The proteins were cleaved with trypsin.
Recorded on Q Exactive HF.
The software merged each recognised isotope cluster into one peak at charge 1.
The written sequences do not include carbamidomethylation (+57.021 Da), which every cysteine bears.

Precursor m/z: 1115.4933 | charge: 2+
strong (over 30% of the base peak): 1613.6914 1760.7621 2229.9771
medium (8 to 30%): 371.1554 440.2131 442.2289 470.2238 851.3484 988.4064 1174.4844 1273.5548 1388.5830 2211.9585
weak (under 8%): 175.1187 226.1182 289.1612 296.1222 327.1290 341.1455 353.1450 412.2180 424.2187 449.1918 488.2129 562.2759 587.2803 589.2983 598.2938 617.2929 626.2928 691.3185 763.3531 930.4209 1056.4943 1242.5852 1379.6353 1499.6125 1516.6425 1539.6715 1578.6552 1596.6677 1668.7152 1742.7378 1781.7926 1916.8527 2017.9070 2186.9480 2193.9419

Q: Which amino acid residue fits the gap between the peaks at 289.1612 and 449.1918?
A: Spacing 160.0306 -> cysteine (C) with carbamidomethylation, residue mass 160.0306.

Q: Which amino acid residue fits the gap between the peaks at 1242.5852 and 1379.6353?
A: The difference is 137.0501, which corresponds to histidine (H), residue mass 137.0589.

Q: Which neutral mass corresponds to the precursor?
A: 2228.972 Da, i.e. (m/z − 1.00728) × 2.

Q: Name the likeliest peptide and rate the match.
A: [Gln->pyro-Glu]-QTTGVFPQDVWHCEICNR (prob. 99%)

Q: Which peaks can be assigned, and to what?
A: y1 = 175.1187 | internal PQ = 226.1182 | y2 = 289.1612 | b3-H2O = 296.1222 | internal PQD = 341.1455 | b4-H2O = 353.1450 | b4 = 371.1554 | internal PQDV = 440.2131 | a5 = 442.2289 | y3 = 449.1918 | b5 = 470.2238 | internal FPQD = 488.2129 | y4 = 562.2759 | a6 = 589.2983 | b6 = 617.2929 | internal PQDVW = 626.2928 | y5 = 691.3185 | internal PQDVWH = 763.3531 | y6 = 851.3484 | y14^2 = 930.4209 | y7 = 988.4064 | b10 = 1056.4943 | y8 = 1174.4844 | b11 = 1242.5852 | y9 = 1273.5548 | b12 = 1379.6353 | y10 = 1388.5830 | y11-NH3 = 1499.6125 | y11 = 1516.6425 | b13 = 1539.6715 | y12-NH3 = 1596.6677 | y12 = 1613.6914 | b14 = 1668.7152 | y13-H2O = 1742.7378 | y13 = 1760.7621 | b15 = 1781.7926 | y15 = 1916.8527 | y16 = 2017.9070 | prec = 2229.9771